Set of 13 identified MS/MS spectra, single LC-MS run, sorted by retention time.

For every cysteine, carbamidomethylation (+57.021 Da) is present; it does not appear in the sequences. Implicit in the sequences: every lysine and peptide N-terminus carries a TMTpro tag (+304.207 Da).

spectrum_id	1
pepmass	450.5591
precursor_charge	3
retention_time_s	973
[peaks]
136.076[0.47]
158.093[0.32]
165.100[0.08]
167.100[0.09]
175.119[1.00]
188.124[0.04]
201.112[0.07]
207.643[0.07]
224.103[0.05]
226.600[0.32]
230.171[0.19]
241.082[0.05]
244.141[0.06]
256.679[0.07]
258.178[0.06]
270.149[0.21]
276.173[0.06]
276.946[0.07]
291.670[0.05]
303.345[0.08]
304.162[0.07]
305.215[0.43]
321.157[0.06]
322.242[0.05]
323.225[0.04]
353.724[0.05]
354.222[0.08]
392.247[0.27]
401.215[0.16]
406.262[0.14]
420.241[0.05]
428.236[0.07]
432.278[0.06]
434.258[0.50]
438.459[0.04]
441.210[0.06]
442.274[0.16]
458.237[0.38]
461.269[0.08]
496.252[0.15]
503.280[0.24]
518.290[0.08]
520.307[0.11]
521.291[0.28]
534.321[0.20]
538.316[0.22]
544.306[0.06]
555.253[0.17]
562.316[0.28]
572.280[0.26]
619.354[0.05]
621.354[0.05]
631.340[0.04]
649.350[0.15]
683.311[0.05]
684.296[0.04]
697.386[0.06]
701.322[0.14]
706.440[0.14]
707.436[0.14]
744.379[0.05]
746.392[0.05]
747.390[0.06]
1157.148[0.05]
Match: ESQENGPER (99%)
PTMs: only the fixed ones; Mass error: +0.8 ppm; Share of listed intensity explained: 49%; Protein match: 17S U2 SnRNP complex component HTATSF1 (Htatsf1, A6KSQ2); Location: 510-518; Protein's organism: Rattus norvegicus; Residues the ladder does not order: none
Peak annotations:
158.093: y1-NH3
175.119: y1
201.112: y3(2+)
304.162: y2
305.215: intact tag
401.215: y3
406.262: a1
434.258: b1
441.210: y4-NH3
458.237: y4
503.280: b2-H2O
521.291: b2
555.253: y5-NH3
572.280: y5
621.354: a3
631.340: b3-H2O
649.350: b3
683.311: y6-H2O
684.296: y6-NH3
701.322: y6

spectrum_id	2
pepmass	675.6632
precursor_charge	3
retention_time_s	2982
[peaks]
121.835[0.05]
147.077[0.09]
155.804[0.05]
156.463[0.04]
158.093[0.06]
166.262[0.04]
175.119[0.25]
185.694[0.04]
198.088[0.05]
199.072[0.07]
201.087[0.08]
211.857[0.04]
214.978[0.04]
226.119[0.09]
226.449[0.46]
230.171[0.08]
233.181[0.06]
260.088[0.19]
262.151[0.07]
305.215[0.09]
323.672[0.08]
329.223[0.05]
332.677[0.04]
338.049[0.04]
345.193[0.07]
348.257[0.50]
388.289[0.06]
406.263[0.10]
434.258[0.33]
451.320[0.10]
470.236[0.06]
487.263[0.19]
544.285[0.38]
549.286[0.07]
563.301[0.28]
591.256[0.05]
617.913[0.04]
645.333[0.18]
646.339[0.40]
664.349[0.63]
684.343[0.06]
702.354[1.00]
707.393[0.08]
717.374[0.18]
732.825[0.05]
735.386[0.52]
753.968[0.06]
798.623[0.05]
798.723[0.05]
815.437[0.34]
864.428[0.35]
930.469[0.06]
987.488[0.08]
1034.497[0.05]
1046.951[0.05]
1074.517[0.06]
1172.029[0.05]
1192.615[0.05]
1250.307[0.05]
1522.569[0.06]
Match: EETAESSGDLGTGPQSR (99%)
PTMs: only the fixed ones; Mass error: +2.9 ppm; Share of listed intensity explained: 69%; Protein match: Solute carrier family 35, member F3 (Slc35f3, M0RA35); Location: 464-480; Protein's organism: Rattus norvegicus; Residues the ladder does not order: P14-Q15
Peak annotations:
158.093: y1-NH3
175.119: y1
201.087: internal AE
226.119: internal PQ
260.088: internal SGD
262.151: y2
305.215: intact tag
406.263: a1
434.258: b1
470.236: y4-NH3
487.263: y4
544.285: y5
563.301: b2
645.333: y6
646.339: b3-H2O
664.349: b3
684.343: y7-H2O
702.354: y7
707.393: a4
717.374: b4-H2O
735.386: b4
815.437: y8
864.428: b5
930.469: y9
987.488: y10
1074.517: y11

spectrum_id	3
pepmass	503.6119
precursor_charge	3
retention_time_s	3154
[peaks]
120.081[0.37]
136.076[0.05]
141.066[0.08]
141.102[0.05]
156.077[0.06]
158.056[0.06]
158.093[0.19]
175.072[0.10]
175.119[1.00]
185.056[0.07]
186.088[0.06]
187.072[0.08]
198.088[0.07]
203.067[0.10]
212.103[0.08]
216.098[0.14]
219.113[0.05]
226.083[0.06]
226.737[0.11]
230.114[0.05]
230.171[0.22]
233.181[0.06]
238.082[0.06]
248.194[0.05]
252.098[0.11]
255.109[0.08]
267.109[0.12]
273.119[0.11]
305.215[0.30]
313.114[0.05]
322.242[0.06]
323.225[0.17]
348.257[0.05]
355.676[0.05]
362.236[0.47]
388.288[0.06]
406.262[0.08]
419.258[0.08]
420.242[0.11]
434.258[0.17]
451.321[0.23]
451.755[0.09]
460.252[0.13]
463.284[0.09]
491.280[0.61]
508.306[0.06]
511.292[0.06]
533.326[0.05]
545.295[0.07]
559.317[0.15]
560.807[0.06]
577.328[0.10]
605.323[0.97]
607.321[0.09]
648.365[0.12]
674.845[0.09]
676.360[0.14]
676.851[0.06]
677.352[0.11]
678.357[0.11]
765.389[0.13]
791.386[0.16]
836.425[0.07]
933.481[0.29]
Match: DRPASAFAVDR (99%)
PTMs: only the fixed ones; Mass error: +4.7 ppm; Share of listed intensity explained: 36%; Residues the ladder does not order: V9-D10
Peak annotations:
120.081: Imm-F
158.093: y1-NH3
175.119: y1
212.103: internal ASA-H2O
230.114: internal ASA
273.119: y2-NH3
305.215: intact tag
420.242: b1
451.755: b6(2+)
460.252: y4
545.295: y10(2+)
559.317: b2-NH3
560.807: b8(2+)
607.321: y5
678.357: y6
765.389: y7
836.425: y8
933.481: y9

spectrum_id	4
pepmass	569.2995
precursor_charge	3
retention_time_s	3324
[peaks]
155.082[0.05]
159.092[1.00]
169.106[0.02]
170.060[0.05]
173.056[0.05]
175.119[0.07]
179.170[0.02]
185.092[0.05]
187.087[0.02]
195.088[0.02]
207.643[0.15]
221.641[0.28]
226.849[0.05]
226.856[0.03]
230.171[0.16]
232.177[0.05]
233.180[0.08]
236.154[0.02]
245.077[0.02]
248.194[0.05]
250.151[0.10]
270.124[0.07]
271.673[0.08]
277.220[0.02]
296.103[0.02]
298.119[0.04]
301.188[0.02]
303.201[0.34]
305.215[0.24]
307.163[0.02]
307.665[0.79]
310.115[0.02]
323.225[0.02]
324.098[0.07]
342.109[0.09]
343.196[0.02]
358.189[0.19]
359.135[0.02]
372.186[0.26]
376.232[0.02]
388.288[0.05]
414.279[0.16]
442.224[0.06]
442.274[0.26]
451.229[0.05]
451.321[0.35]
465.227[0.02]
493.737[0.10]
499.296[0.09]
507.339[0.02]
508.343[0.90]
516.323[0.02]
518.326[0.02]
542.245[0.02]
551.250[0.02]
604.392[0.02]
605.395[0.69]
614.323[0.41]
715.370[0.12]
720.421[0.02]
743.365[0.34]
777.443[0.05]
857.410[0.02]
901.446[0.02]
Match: HGDEWGDPGK (99%)
PTMs: only the fixed ones; Mass error: +2.9 ppm; Share of listed intensity explained: 79%; Protein match: Unk zinc finger (Unk, D3ZV40); Location: 350-359; Protein's organism: Rattus norvegicus; Residues the ladder does not order: none
Peak annotations:
155.082: internal PG
159.092: Imm-W
173.056: internal GD
221.641: b1(2+)
245.077: internal DE
250.151: b2(2+)
303.201: y3(2+)
305.215: intact tag
307.665: b3(2+)
359.135: internal WGD
372.186: b4(2+)
414.279: a1
442.274: b1
451.321: y1
465.227: b5(2+)
493.737: b6(2+)
499.296: b2
508.343: y2
542.245: b7-H2O(2+)
551.250: b7(2+)
605.395: y3
614.323: b3
715.370: a4
720.421: y4
743.365: b4
777.443: y5

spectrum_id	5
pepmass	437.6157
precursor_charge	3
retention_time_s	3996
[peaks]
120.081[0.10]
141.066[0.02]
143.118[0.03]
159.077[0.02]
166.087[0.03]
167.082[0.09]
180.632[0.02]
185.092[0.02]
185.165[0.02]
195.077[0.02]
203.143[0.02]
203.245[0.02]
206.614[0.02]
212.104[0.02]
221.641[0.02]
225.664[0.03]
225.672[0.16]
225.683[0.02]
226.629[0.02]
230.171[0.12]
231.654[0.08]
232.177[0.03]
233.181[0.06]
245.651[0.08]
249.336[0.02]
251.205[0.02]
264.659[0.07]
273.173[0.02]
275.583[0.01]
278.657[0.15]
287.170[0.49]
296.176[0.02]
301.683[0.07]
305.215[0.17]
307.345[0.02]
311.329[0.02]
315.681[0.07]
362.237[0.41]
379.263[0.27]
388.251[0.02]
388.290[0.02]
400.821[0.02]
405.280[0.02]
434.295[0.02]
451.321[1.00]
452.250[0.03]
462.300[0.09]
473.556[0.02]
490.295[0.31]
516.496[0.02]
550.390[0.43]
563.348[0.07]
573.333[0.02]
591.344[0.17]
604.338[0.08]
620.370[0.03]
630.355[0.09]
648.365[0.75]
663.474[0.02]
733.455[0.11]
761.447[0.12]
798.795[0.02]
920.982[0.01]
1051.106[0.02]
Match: GQTGLVK (99%)
PTMs: only the fixed ones; Mass error: +2.9 ppm; Share of listed intensity explained: 61%; Residues the ladder does not order: none
Peak annotations:
141.066: internal TG-H2O
159.077: internal TG
305.215: intact tag
362.237: b1
434.295: y1-NH3
451.321: y1
462.300: a2
490.295: b2
550.390: y2
563.348: a3
573.333: b3-H2O
591.344: b3
620.370: a4
630.355: b4-H2O
648.365: b4
663.474: y3
733.455: a5
761.447: b5

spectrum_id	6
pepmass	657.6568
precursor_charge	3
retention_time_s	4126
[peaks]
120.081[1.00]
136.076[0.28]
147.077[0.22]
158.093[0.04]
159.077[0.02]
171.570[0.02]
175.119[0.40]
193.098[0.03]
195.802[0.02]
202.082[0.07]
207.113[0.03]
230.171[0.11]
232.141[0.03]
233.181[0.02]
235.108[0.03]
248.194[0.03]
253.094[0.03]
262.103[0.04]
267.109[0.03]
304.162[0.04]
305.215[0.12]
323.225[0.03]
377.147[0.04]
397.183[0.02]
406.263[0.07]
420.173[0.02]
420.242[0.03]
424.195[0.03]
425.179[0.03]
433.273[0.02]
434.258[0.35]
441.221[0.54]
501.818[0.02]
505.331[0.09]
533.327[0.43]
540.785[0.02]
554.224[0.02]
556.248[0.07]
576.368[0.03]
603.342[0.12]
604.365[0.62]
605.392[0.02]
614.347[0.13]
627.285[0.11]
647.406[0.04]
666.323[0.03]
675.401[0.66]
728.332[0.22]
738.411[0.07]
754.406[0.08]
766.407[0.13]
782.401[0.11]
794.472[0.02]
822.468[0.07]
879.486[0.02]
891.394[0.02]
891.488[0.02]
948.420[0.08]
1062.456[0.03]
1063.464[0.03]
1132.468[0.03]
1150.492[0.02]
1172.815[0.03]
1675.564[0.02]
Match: EVAAFSNGYTADHER (99%)
PTMs: only the fixed ones; Mass error: +1.6 ppm; Share of listed intensity explained: 78%; Protein match: Tumor necrosis factor receptor superfamily member 21 (Tnfrsf21, D3ZF92); Location: 444-458; Protein's organism: Rattus norvegicus; Residues the ladder does not order: none
Peak annotations:
120.081: Imm-F
136.076: Imm-Y
158.093: y1-NH3
175.119: y1
202.082: internal SN
207.113: internal FS-CO
235.108: internal FS
253.094: internal DH
267.109: internal HE
304.162: y2
305.215: intact tag
406.263: a1
424.195: y3-NH3
425.179: internal TADH
434.258: b1
441.221: y3
505.331: a2
533.327: b2
556.248: y4
576.368: a3
604.365: b3
627.285: y5
647.406: a4
675.401: b4
728.332: y6
794.472: a5
822.468: b5
891.394: y7
891.488: b6-H2O
948.420: y8
1062.456: y9
1063.464: y9+i
1132.468: y10-NH3

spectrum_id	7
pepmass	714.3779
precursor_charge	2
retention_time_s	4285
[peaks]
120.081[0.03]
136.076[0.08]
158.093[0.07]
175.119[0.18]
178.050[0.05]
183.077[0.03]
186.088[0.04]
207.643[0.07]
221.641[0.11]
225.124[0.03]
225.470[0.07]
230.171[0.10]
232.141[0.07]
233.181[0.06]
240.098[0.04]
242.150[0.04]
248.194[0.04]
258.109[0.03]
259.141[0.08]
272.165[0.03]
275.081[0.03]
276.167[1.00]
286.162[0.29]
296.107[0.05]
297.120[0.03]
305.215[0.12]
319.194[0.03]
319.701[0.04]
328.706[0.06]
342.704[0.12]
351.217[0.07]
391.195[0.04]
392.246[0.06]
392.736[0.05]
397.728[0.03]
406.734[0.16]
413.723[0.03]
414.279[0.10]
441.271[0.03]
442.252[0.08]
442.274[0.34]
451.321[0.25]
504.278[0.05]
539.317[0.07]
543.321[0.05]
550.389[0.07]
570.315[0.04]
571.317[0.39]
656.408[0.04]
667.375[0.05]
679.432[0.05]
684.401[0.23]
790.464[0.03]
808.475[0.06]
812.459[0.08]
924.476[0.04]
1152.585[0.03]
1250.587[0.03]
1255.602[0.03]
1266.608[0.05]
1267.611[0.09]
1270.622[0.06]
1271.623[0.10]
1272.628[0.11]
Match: SFQQELDTR (99%)
PTMs: only the fixed ones; Mass error: +2.5 ppm; Share of listed intensity explained: 30%; Protein match: Translin-associated protein X (Tsnax, Q9JHB5); Location: 41-49; Protein's organism: Rattus norvegicus; Residues the ladder does not order: Q4-E5
Peak annotations:
120.081: Imm-F
158.093: y1-NH3
175.119: y1
259.141: y2-NH3
276.167: y2
305.215: intact tag
391.195: y3
392.246: b1
504.278: y4
539.317: b2
667.375: b3
924.476: b5
1152.585: b7

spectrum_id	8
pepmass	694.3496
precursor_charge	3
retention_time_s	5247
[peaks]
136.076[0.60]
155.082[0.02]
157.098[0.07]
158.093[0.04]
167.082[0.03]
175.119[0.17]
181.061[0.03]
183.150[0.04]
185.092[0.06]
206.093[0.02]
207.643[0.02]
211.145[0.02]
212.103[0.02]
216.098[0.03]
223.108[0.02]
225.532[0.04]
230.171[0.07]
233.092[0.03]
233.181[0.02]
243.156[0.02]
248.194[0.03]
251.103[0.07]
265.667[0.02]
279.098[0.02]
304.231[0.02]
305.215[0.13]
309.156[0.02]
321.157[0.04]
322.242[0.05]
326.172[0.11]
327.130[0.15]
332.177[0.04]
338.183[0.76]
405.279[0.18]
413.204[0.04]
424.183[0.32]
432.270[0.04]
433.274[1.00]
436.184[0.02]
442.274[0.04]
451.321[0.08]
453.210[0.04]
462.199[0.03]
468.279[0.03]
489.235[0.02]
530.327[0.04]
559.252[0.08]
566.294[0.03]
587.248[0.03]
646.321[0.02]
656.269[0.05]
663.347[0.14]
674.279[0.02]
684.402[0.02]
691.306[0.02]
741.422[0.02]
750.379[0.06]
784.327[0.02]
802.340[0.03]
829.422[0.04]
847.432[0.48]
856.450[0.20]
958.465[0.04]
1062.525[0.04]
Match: QPPGGDYSQPSPLDYR (99%)
PTMs: only the fixed ones; Mass error: +4.0 ppm; Share of listed intensity explained: 87%; Protein match: Membrane-associated guanylate kinase, WW and PDZ domain-containing protein 2 (Magi2, O88382); Location: 1102-1117; Protein's organism: Rattus norvegicus; Residues the ladder does not order: P3-G4, S8-Q9
Peak annotations:
136.076: Imm-Y
155.082: internal PG
157.098: internal PS-CO
158.093: y1-NH3
167.082: internal PS-H2O
175.119: y1
183.150: internal PL-CO
185.092: internal PS
211.145: internal PL
212.103: internal PGG
216.098: internal SQ
223.108: internal YS-CO
233.092: internal YS-H2O
251.103: internal YS
279.098: internal DY
305.215: intact tag
309.156: internal PPGG
321.157: y2-NH3
326.172: internal PLD
327.130: internal PGGD
332.177: y5(2+)
338.183: y2
405.279: a1
413.204: internal SPLD
424.183: internal PPGGD
433.274: b1
436.184: y3-NH3
453.210: y3
489.235: internal PLDY
530.327: b2
566.294: y4
587.248: internal PPGGDY
646.321: y5-NH3
663.347: y5
684.402: b4
741.422: b5
750.379: y6
829.422: y7-H2O
847.432: y7
856.450: b6
958.465: y8-NH3
1062.525: y9

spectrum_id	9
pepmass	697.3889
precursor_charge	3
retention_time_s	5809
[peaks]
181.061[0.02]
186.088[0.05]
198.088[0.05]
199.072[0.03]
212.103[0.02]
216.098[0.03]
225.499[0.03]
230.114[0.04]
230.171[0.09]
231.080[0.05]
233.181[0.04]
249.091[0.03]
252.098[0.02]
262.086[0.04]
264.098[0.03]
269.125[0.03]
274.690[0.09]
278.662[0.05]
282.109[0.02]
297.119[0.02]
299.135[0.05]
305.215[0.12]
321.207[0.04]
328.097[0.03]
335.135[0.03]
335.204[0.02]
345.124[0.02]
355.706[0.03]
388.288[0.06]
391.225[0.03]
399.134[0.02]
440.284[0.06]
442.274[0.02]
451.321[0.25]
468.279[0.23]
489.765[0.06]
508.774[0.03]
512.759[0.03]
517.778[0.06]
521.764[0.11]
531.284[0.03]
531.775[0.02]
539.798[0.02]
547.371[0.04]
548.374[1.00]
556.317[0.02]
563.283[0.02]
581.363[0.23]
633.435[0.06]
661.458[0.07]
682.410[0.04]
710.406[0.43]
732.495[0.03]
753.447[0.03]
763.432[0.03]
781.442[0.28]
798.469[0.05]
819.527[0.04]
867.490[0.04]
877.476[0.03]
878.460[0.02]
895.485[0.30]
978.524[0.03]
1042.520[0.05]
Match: YLEANM(+15.99)TQSALPK (99%)
PTMs: oxidation on M6; Mass error: +3.5 ppm; Share of listed intensity explained: 74%; Protein match: Obg-like ATPase 1 (Ola1, A0JPJ7); Location: 282-294; Protein's organism: Rattus norvegicus; Residues the ladder does not order: T7-Q8
Peak annotations:
186.088: internal AN
198.088: internal QS-H2O
212.103: internal TQ-H2O
216.098: internal QS
230.114: internal TQ
231.080: internal M(+15.99)T-H2O
249.091: internal M(+15.99)T
262.086: internal NM(+15.99)
274.690: y2(2+)
305.215: intact tag
440.284: a1
451.321: y1
468.279: b1
548.374: y2
581.363: b2
661.458: y3
682.410: a3
710.406: b3
732.495: y4
753.447: a4
763.432: b4-H2O
781.442: b4
819.527: y5
867.490: a5
877.476: b5-H2O
878.460: b5-NH3
895.485: b5
978.524: b6-CH4SO
1042.520: b6

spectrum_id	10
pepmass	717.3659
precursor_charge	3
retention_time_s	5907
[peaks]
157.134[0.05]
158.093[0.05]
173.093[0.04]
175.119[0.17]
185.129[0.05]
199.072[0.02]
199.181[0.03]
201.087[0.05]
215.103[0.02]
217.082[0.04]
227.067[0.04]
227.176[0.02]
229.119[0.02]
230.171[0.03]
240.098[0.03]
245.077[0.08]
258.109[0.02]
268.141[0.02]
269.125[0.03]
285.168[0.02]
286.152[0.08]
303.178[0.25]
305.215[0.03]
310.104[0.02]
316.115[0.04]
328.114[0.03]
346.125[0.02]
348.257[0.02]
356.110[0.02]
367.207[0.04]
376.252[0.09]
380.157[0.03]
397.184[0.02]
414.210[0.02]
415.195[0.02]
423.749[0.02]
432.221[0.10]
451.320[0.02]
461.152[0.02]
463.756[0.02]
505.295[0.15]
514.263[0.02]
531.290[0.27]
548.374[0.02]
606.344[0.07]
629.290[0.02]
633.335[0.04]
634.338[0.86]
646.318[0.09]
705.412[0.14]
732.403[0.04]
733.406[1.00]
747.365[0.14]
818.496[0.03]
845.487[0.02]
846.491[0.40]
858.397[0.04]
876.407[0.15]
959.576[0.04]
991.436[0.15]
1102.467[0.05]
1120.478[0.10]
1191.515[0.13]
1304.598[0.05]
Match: AEEVILAEDETDVEQR (99%)
PTMs: only the fixed ones; Mass error: +2.2 ppm; Share of listed intensity explained: 93%; Protein match: Voltage-dependent P/Q-type calcium channel subunit alpha-1A (Cacna1a, P54282); Location: 401-416; Protein's organism: Rattus norvegicus; Residues the ladder does not order: none
Peak annotations:
157.134: internal LA-CO
158.093: y1-NH3
173.093: internal AE-CO
175.119: y1
185.129: internal LA
199.072: internal TD-H2O
199.181: internal IL-CO
201.087: internal AE
215.103: internal DV
217.082: internal TD
227.067: internal ED-H2O
227.176: internal IL
229.119: internal EV
240.098: internal EQ-H2O
245.077: internal ED
258.109: internal EQ
285.168: y2-H2O
286.152: y2-NH3
303.178: y2
305.215: intact tag
316.115: internal AED
328.114: internal DET-H2O
346.125: internal DET
348.257: a1
376.252: b1
414.210: y3-H2O
415.195: y3-NH3
432.221: y3
461.152: internal DETD
505.295: b2
514.263: y4-NH3
531.290: y4
606.344: a3
629.290: y5-NH3
634.338: b3
646.318: y5
705.412: a4
733.406: b4
747.365: y6
818.496: a5
846.491: b5
858.397: y7-H2O
876.407: y7
959.576: b6
991.436: y8
1102.467: y9-H2O
1120.478: y9
1191.515: y10
1304.598: y11

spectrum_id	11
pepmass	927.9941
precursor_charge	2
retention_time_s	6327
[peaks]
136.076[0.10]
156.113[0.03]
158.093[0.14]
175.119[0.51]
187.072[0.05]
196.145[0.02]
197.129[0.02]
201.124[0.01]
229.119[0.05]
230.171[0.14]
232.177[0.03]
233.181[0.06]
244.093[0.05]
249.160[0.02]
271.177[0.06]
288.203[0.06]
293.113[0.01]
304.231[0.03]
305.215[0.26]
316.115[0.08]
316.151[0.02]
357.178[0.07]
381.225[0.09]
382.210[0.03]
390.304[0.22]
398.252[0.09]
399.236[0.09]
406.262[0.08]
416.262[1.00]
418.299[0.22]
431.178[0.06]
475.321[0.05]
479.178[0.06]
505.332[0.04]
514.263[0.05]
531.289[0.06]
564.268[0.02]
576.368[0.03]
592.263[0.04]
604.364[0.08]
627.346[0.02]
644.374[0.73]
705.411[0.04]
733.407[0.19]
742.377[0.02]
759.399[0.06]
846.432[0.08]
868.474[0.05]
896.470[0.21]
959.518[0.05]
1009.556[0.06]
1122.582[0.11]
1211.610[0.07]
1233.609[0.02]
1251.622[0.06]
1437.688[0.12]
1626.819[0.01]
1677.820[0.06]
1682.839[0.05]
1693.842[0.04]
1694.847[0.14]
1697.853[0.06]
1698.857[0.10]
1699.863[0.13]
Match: IGEEYISDLDQLR (99%)
PTMs: only the fixed ones; Mass error: +2.2 ppm; Share of listed intensity explained: 81%; Residues the ladder does not order: none
Peak annotations:
136.076: Imm-Y
158.093: y1-NH3
175.119: y1
187.072: internal GE
201.124: internal IS
229.119: internal DL
244.093: internal DQ
271.177: y2-NH3
288.203: y2
293.113: internal EY
305.215: intact tag
316.115: internal GEE
316.151: internal ISD
357.178: internal LDQ
390.304: a1
398.252: y3-H2O
399.236: y3-NH3
416.262: y3
418.299: b1
431.178: internal SDLD
475.321: b2
479.178: internal GEEY
514.263: y4-NH3
531.289: y4
576.368: a3
604.364: b3
627.346: y5-NH3
644.374: y5
705.411: a4
733.407: b4
742.377: y6-NH3
759.399: y6
846.432: y7
868.474: a5
896.470: b5
959.518: y8
1009.556: b6
1122.582: y9
1211.610: b8
1233.609: y10-H2O
1251.622: y10
1437.688: y12

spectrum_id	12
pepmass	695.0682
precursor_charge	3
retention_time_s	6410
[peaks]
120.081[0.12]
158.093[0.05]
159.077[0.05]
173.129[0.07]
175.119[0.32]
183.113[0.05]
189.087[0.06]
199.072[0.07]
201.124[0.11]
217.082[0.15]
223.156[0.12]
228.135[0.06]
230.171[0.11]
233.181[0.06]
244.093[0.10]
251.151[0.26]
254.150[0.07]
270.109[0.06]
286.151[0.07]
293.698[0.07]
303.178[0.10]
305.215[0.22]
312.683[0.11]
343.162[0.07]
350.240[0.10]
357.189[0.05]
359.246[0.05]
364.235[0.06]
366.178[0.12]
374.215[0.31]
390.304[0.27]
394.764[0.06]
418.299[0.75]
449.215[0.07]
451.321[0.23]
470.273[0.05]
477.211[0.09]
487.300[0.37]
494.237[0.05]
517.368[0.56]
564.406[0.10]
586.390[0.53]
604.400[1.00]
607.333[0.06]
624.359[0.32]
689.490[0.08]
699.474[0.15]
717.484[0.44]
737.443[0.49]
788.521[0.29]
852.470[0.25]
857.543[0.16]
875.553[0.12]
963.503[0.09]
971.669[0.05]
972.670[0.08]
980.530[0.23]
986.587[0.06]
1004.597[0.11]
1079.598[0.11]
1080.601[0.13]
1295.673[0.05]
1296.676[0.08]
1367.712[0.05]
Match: LVSLASEVQDLHLAQR (99%)
PTMs: only the fixed ones; Mass error: +3.3 ppm; Share of listed intensity explained: 86%; Residues the ladder does not order: none
Peak annotations:
158.093: y1-NH3
159.077: internal AS
173.129: internal SL-CO
175.119: y1
183.113: internal SL-H2O
189.087: internal SE-CO
199.072: internal SE-H2O
201.124: internal SL
217.082: internal SE
223.156: internal LH-CO
228.135: internal VQ
244.093: internal QD
251.151: internal LH
286.151: y2-NH3
303.178: y2
305.215: intact tag
312.683: y5(2+)
343.162: internal VQD
357.189: y3-NH3
364.235: internal LHL
366.178: internal DLH
374.215: y3
390.304: a1
418.299: b1
470.273: y4-NH3
487.300: y4
494.237: internal QDLH
517.368: b2
586.390: b3-H2O
604.400: b3
607.333: y5-NH3
624.359: y5
689.490: a4
699.474: b4-H2O
717.484: b4
737.443: y6
788.521: b5
852.470: y7
857.543: b6-H2O
875.553: b6
963.503: y8-NH3
980.530: y8
986.587: b7-H2O
1004.597: b7
1079.598: y9
1080.601: y9+i
1295.673: y11

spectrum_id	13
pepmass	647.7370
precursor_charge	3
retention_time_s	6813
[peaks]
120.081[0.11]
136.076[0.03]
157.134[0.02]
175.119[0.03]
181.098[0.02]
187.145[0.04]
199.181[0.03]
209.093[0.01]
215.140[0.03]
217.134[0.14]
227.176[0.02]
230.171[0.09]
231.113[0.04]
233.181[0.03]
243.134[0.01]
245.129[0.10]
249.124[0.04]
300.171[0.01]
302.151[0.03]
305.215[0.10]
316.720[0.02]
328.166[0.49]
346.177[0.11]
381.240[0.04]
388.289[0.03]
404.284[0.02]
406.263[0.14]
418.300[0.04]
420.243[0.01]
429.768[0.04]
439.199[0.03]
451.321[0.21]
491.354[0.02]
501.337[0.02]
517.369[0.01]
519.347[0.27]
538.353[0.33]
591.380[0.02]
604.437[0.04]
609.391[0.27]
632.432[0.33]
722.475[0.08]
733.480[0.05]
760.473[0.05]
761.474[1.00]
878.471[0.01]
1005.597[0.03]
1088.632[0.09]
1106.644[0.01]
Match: TLIEPFTLLASK (99%)
PTMs: only the fixed ones; Mass error: +2.5 ppm; Share of listed intensity explained: 88%; Protein match: NFKB inhibitor interacting Ras-like 1 (Nkiras1, A0A8I6APQ3); Location: 272-283; Protein's organism: Rattus norvegicus; Residues the ladder does not order: P5-F6
Peak annotations:
120.081: Imm-F
187.145: internal TL-CO
199.181: internal LI-CO
215.140: internal TL
217.134: internal PF-CO
227.176: internal LI
231.113: internal FT-H2O
243.134: internal IE
245.129: internal PF
249.124: internal FT
305.215: intact tag
328.166: internal PFT-H2O
346.177: internal PFT
406.263: b1
451.321: y1
491.354: a2
501.337: b2-H2O
519.347: b2
538.353: y2
591.380: y3-H2O
604.437: a3
609.391: y3
632.432: b3
722.475: y4
733.480: a4
761.474: b4
1005.597: b6
1088.632: b7-H2O
1106.644: b7

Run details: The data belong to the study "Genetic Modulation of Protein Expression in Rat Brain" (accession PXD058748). Biological source: Rattus norvegicus. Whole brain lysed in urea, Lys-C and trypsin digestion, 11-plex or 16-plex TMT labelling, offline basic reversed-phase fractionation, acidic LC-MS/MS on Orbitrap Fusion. Sample details: material: whole brain. Protease: trypsin. The fragmentation method was HCD, and the measurements were made on Orbitrap Fusion.